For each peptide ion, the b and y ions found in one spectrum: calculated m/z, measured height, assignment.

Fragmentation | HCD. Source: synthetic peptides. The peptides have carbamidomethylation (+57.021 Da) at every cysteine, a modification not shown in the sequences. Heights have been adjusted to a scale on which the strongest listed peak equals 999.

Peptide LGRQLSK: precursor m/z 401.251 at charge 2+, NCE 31
<peaks>
147.113 | 999 [y1],
568.357 | 739 [b5],
655.389 | 699 [b6],
234.145 | 639 [y2],
455.272 | 559 [b4],
688.410 | 559 [y6],
327.214 | 340 [b3],
344.709 | 250 [y6++],
171.113 | 90 [b2],
228.140 | 70 [b4++],
328.198 | 70 [b6++],
347.229 | 60 [y3],
631.389 | 60 [y5],
284.682 | 30 [b5++],
475.287 | 30 [y4],
316.198 | 10 [y5++]
</peaks>

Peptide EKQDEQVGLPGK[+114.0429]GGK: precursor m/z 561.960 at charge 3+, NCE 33
<peaks>
657.368 | 999 [y6],
329.188 | 490 [y6++],
914.421 | 150 [b8],
827.473 | 140 [y8],
560.315 | 130 [y5],
758.332 | 80 [b6],
503.294 | 50 [y4],
770.452 | 40 [y7],
1027.505 | 40 [b9],
261.156 | 30 [y3],
926.542 | 30 [y9],
147.113 | 20 [y1],
379.669 | 20 [b6++],
457.714 | 20 [b8++],
630.273 | 20 [b5],
204.134 | 10 [y2],
258.145 | 10 [b2],
857.400 | 10 [b7]
</peaks>

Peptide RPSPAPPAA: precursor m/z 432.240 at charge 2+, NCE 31
<peaks>
509.283 | 999 [b5],
303.672 | 210 [b6++],
355.198 | 190 [y4],
258.145 | 80 [y3],
606.336 | 50 [b6],
774.426 | 40 [b8],
254.161 | 30 [b2],
255.145 | 30 [b5++],
352.198 | 30 [b7++],
219.627 | 10 [b4++]
</peaks>

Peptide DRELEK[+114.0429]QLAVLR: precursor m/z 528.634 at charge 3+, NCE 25
<peaks>
458.309 | 999 [y4],
571.393 | 819 [y5],
643.305 | 490 [b5],
443.225 | 380 [b6++],
507.254 | 380 [b7++],
699.451 | 370 [y6],
563.796 | 330 [b8++],
387.271 | 250 [y3],
514.262 | 190 [b4],
471.298 | 160 [y7++],
599.315 | 140 [b9++],
288.203 | 120 [y2],
175.119 | 90 [y1],
885.442 | 90 [b6],
648.849 | 60 [b10++],
350.229 | 40 [y6++],
1013.501 | 40 [b7],
272.135 | 30 [b2]
</peaks>

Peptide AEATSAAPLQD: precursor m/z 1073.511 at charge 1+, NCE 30
<peaks>
472.240 | 999 [y4],
262.103 | 360 [y2],
543.277 | 230 [y5],
531.241 | 100 [b6],
602.278 | 60 [b7],
201.087 | 50 [b2]
</peaks>

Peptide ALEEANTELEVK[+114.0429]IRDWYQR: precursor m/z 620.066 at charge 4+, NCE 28
<peaks>
810.436 | 999 [y11++],
753.894 | 649 [y10++],
689.373 | 450 [y9++],
874.958 | 440 [y12++],
925.481 | 370 [y13++],
185.128 | 320 [b2],
639.839 | 230 [y8++],
1018.021 | 230 [y15++],
982.503 | 210 [y14++],
765.045 | 90 [y17+++],
518.770 | 70 [y7++],
652.320 | 60 [y4],
314.171 | 50 [b3],
540.627 | 50 [y11+++],
679.017 | 50 [y15+++],
729.341 | 50 [b7],
462.228 | 40 [y6++],
617.323 | 40 [y13+++],
628.294 | 40 [b6],
655.338 | 40 [y14+++],
1082.543 | 40 [y16++],
443.214 | 30 [b4],
858.384 | 30 [b8],
175.119 | 20 [y1],
459.918 | 20 [y9+++],
514.251 | 20 [b5],
722.031 | 20 [y16+++],
971.468 | 10 [b9]
</peaks>

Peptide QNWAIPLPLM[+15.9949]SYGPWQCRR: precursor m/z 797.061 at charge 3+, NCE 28
<peaks>
888.937 | 999 [y14++],
980.998 | 170 [y16++],
945.479 | 150 [y15++],
1074.037 | 120 [y17++],
243.109 | 80 [b2],
500.225 | 70 [b4],
429.188 | 50 [b3],
783.869 | 50 [y12++],
613.309 | 30 [b5],
175.119 | 10 [y1]
</peaks>

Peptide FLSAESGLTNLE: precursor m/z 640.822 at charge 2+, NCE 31
<peaks>
148.060 | 999 [y1],
261.145 | 529 [y2],
1020.484 | 270 [y10],
692.325 | 260 [b7],
805.409 | 190 [b8],
348.192 | 170 [b3],
906.457 | 170 [b9],
548.271 | 130 [b5],
476.235 | 120 [y4],
1133.568 | 100 [y11],
375.187 | 70 [y3],
635.304 | 60 [b6]
</peaks>

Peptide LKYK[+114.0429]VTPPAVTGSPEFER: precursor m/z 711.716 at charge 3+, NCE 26
<peaks>
922.427 | 999 [y8],
643.822 | 979 [y12++],
821.379 | 899 [y7],
677.325 | 649 [y5],
847.504 | 589 [b6],
556.827 | 310 [b9++],
606.361 | 280 [b10++],
764.357 | 240 [y6],
1112.646 | 230 [b9],
1021.495 | 210 [y9],
656.885 | 190 [b11++],
1189.585 | 190 [y11],
339.166 | 170 [y5++],
1092.532 | 150 [y10],
1211.715 | 150 [b10],
521.308 | 120 [b8++],
472.782 | 110 [b7++],
746.456 | 110 [b5],
242.186 | 100 [b2],
685.396 | 90 [b12++],
694.346 | 90 [y13++],
728.912 | 90 [b13++],
382.682 | 80 [y6++],
595.296 | 80 [y11++],
175.119 | 60 [y1],
451.230 | 50 [y3],
461.717 | 50 [y8++],
424.255 | 40 [b6++],
580.273 | 40 [y4],
647.388 | 40 [b4],
1286.638 | 40 [y12],
511.251 | 30 [y9++],
944.556 | 30 [b7],
304.162 | 20 [y2],
405.250 | 10 [b3]
</peaks>

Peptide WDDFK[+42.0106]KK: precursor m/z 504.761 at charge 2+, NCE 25
<peaks>
822.436 | 999 [y6],
707.409 | 969 [y5],
302.114 | 420 [b2],
354.208 | 340 [y5++],
147.113 | 310 [y1],
592.382 | 300 [y4],
411.721 | 160 [y6++],
417.140 | 120 [b3],
275.208 | 110 [y2],
445.313 | 110 [y3],
734.314 | 50 [b5],
564.209 | 20 [b4],
296.694 | 10 [y4++]
</peaks>

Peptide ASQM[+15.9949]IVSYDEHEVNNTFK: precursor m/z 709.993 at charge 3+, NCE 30
<peaks>
741.828 | 999 [y12++],
791.363 | 949 [y13++],
847.905 | 519 [y14++],
921.422 | 380 [y15++],
434.170 | 250 [b4],
698.312 | 250 [y11++],
851.426 | 240 [y7],
559.267 | 150 [y9++],
294.181 | 140 [y2],
722.383 | 140 [y6],
287.135 | 130 [b3],
988.485 | 130 [y8],
494.746 | 120 [y8++],
616.781 | 120 [y10++],
623.315 | 120 [y5],
147.113 | 100 [y1],
159.076 | 100 [b2],
1482.650 | 90 [y12],
547.254 | 70 [b5],
1117.527 | 70 [y9],
1232.554 | 60 [y10],
395.229 | 50 [y3],
509.272 | 50 [y4],
1395.618 | 40 [y11],
1581.718 | 30 [y13],
646.323 | 20 [b6],
985.452 | 10 [y16++]
</peaks>

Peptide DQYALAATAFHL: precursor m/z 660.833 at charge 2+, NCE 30
<peaks>
244.093 | 999 [b2],
730.388 | 460 [y7],
269.161 | 410 [y2],
407.156 | 410 [b3],
843.472 | 360 [y8],
914.509 | 310 [y9],
659.351 | 270 [y6],
478.193 | 260 [b4],
1077.573 | 250 [y10],
588.314 | 160 [y5],
416.229 | 150 [y3],
487.266 | 100 [y4],
591.277 | 50 [b5],
662.314 | 20 [b6]
</peaks>